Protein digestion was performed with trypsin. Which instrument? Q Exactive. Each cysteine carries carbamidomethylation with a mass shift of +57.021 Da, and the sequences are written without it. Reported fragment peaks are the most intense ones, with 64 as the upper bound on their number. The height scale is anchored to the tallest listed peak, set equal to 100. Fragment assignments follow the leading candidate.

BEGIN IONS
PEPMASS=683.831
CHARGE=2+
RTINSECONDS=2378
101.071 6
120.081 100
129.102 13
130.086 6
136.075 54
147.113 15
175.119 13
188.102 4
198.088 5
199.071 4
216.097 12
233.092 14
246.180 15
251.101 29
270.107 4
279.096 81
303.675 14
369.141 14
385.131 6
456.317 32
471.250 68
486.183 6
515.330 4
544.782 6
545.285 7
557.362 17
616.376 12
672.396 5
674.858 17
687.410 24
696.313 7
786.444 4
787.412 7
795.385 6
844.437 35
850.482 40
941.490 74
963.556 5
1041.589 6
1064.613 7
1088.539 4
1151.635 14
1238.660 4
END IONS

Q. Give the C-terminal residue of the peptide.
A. Lysine, symbol K.

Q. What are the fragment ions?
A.
147.113 → y1+ +K
246.180 → y2+ +V
456.317 → y4+ +PI
557.362 → y5+ +T
672.396 → y6+ +D
787.412 → y7+ +D
844.437 → y8+ +G
941.490 → y9+ +P
471.250 → y9++
544.782 → y10++ +F
279.096 → b2+ +YD
129.102 → y1-H2O+
130.086 → y1-NH3+
251.101 → a2+
270.107 → PGD internal
385.131 → PGDD internal
486.183 → PGDDT internal
120.081 → Imm-F
136.075 → Imm-Y
545.285 → y10++ M+1

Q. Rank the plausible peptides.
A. {"YDFPGDDTPIVK": "confident, 99%"}

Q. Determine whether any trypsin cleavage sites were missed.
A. Missed cleavages: none.